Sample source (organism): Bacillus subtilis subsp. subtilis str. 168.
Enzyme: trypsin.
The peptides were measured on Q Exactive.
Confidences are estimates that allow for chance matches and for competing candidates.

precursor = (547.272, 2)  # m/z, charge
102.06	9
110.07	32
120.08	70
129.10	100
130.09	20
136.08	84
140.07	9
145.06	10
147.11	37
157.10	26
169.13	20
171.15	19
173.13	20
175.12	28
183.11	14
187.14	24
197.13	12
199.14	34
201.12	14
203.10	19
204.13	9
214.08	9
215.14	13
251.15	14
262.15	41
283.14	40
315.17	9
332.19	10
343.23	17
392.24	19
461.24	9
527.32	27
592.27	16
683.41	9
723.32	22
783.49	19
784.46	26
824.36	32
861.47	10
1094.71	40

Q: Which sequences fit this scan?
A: {"GVLTMMEQGK": "high, 99%"}

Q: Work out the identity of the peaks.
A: a2 (129.10), y1 (147.11), y7 (824.36), b2 (157.10), y6 (723.32), y1-NH3 (130.09), y5 (592.27), y3 (332.19), y2 (204.13), Imm-E (102.06), y4 (461.24), y3-NH3 (315.17)

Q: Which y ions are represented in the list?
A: y1, y2, y3, y4, y5, y6 and y7.